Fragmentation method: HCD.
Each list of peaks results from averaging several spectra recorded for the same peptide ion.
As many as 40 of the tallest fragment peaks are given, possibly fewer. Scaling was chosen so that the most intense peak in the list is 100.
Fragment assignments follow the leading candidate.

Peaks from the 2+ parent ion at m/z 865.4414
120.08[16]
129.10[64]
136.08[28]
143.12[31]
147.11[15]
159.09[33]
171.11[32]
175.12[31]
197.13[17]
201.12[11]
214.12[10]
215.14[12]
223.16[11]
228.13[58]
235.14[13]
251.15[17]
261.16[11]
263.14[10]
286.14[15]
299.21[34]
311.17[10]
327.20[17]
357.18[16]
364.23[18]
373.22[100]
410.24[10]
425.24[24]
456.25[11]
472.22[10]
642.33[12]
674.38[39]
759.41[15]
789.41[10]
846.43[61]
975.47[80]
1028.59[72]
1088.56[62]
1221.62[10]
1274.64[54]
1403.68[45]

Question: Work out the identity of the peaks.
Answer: y1 +R (175.12), y3 +PT (373.22), y6 +STI (674.38), y7 +D (789.41), y8 +G (846.43), y9 +E (975.47), y10 +L (1088.56), y11 +W (1274.64), y12 +E (1403.68), b2 +AV (171.11), b3 +G (228.13), b4 +V (327.20), b5 +E (456.25), b6 +W (642.33), a2 (143.12), a4 (299.21), internal TI-H2O (197.13), internal TI (215.14), internal GVE (286.14), internal GVEW (472.22), W immonium (159.09)

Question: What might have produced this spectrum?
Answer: AVGVEWLEGDSTIPTR, probability 0.99

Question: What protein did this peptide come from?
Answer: Oxygen-dependent choline dehydrogenase (betA, P17444), residues 232 to 247.

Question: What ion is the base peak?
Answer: m/z 373.22 is assigned as y3, that is, the last 3 residues (PTR), charge 1+.